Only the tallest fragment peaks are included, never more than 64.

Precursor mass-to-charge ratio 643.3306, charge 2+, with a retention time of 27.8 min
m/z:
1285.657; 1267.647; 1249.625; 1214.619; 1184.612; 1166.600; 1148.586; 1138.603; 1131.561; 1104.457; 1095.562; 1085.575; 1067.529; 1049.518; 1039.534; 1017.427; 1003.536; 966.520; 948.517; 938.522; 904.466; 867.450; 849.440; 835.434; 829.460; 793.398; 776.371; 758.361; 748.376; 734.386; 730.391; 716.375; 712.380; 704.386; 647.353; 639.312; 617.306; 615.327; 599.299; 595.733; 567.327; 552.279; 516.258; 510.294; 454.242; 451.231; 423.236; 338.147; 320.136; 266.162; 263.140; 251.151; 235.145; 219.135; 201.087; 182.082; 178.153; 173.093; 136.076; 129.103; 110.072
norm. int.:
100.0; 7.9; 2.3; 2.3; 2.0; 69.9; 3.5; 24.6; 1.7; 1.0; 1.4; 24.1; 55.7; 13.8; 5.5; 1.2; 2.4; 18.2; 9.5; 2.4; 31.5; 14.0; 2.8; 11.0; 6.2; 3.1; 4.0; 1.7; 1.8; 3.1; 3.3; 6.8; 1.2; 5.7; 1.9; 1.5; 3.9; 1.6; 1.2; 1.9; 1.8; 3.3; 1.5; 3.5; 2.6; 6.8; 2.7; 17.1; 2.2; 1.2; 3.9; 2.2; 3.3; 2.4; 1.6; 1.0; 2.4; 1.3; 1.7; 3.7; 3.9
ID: AEHLTSHKYVT (0.99)
Error: +0.3 ppm
Bond coverage: 10 of 10
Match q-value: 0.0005
From protein: Muscleblind-like protein 1 (MBNL1, Q9NR56)
Position in protein: 376-386
Measured neutral mass: 1284.647 Da
Residues the ladder does not order: none
Marked peaks:
| m/z | ion |
|---|---|
| 219.135 | y2 |
| 510.294 | y4 |
| 647.353 | y5 |
| 734.386 | y6 |
| 835.434 | y7 |
| 948.517 | y8 |
| 1085.575 | y9 |
| 1214.619 | y10 |
| 201.087 | b2 |
| 338.147 | b3 |
| 451.231 | b4 |
| 552.279 | b5 |
| 639.312 | b6 |
| 776.371 | b7 |
| 904.466 | b8 |
| 1067.529 | b9 |
| 1166.600 | b10 |
| 716.375 | y6-H2O |
| 599.299 | y10-NH3²⁺ |
| 320.136 | b3-H2O |
| 758.361 | b7-H2O |
| 1049.518 | b9-H2O |
| 1148.586 | b10-H2O |
| 173.093 | a2 |
| 423.236 | a4 |
| 748.376 | a7 |
| 1039.534 | a9 |
| 1138.603 | a10 |
| 1285.657 | parent |
| 235.145 | internal-YV-CO |
| 251.151 | internal-HL |
| 263.140 | internal-YV |
| 266.162 | internal-HK |
| 454.242 | internal-TSHK |
| 516.258 | internal-SHKY |
| 110.072 | Imm-H |
| 136.076 | Imm-Y |

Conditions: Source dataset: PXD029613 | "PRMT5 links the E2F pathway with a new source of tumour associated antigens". The sample derives from Homo sapiens. Sample preparation did not include digestion with a protease. Measurements were performed with Orbitrap Fusion Lumos as the instrument.